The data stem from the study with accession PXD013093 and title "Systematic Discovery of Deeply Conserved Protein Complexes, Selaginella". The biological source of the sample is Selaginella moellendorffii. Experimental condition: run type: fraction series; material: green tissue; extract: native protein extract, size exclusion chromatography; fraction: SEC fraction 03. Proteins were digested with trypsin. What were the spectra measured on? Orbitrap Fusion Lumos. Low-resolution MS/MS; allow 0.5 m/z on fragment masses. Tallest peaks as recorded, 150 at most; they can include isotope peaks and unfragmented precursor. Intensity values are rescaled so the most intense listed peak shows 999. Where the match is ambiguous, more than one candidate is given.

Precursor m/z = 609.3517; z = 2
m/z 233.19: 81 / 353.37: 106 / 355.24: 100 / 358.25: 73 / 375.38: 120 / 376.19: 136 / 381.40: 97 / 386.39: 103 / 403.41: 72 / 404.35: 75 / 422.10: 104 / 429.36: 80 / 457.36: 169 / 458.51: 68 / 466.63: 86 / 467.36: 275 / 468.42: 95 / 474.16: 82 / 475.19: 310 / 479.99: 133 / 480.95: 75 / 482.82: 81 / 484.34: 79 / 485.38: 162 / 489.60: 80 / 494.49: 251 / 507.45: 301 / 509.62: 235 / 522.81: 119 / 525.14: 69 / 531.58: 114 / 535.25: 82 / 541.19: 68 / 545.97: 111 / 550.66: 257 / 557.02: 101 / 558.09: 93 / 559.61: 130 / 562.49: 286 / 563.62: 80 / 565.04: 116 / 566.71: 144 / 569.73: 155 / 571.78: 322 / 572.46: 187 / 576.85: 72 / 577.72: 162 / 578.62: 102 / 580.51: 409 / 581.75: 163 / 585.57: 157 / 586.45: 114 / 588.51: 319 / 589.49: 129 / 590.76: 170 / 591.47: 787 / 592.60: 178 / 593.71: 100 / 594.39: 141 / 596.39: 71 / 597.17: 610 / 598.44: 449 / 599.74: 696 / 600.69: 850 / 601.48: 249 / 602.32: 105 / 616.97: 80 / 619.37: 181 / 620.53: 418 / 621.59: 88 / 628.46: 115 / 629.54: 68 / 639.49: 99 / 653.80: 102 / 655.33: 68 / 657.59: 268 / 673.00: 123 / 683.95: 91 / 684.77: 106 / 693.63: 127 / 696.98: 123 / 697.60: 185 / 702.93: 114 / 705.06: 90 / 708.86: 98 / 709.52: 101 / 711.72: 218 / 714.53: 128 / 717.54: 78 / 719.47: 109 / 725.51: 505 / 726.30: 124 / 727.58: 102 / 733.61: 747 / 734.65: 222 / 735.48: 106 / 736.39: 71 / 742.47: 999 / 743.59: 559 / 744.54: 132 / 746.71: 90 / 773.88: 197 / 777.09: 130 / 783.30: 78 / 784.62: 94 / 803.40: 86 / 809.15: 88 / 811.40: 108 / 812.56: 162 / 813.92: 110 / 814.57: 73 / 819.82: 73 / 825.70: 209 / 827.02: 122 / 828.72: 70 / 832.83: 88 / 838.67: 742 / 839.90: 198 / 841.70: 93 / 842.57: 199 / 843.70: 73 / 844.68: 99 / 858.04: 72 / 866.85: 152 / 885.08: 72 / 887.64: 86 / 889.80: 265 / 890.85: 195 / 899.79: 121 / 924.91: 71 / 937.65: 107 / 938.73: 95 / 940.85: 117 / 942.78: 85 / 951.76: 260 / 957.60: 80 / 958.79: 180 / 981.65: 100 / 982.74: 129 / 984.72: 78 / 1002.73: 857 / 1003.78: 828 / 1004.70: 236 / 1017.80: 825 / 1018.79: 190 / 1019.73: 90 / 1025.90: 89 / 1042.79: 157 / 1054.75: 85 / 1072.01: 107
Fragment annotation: 507.45 y4, 620.53 y5 +L, 733.61 y6 +I, 1017.80 y10, 386.39 b5, 485.38 b6 +V, 598.44 b7 +I, 825.70 b9 +LN, 375.38 y3-H2O, 814.57 y7-H2O, 580.51 b7-H2O, 693.63 b8-H2O, 1054.75 b11-NH3, 600.69 prec-H2O^2, 621.59 y5 13C, 734.65 y6 13C, 1018.79 y10 13C
Candidate sequences:
* TVGAGVILNVM[Oxidation]K (prob. 99%)
Modified residues: oxidation on M11 | Elemental formula: C53H96N14O16S | Monoisotopic mass: 1216.6849 Da | Precursor error: +3.2 ppm | Explained intensity: 19% | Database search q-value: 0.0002 | Precursor neutral mass: 1216.689 Da